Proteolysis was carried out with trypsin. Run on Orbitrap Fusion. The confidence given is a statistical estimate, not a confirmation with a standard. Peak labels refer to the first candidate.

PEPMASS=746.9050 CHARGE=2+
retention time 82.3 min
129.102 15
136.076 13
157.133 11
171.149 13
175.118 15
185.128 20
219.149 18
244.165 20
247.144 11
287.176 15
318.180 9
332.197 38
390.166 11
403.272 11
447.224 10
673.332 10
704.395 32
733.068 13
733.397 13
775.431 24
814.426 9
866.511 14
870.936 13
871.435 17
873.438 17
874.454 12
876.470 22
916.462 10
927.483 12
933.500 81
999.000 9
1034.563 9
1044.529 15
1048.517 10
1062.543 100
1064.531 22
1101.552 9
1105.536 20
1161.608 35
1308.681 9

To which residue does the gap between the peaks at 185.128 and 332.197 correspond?
The two peaks differ by 147.069; this matches phenylalanine (F), residue mass 147.068.

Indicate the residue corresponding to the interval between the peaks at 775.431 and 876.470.
The two peaks differ by 101.039; this matches threonine (T), residue mass 101.048.

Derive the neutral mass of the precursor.
(m/z − 1.00728) × 2 = 1491.795 Da.

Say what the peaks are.
1062.543: y10 | 933.500: y9 | 332.197: b3 | 1161.608: y11 | 704.395: y6 | 775.431: y7 | 876.470: y8 | 185.128: b2 | 219.149: internal-FV-28 | 1044.529: y10-18 | 175.118: y1 | 247.144: internal-FV | 157.133: a2 | 447.224: internal-AFVE | 916.462: y9-17 | 318.180: internal-AFV | 1308.681: y12

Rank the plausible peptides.
IAFVEGTASLEISR
Conf.: high, 99%
Other possibilities: n/a

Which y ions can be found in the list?
y1, y6, y7, y8, y9, y10, y11 and y12.

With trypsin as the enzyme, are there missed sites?
Missed sites: 0.

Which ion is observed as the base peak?
The identity of the m/z 1062.543 peak is y10: the last 10 residues (EGTASLEISR), charge 1+.

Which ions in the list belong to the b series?
b2 and b3.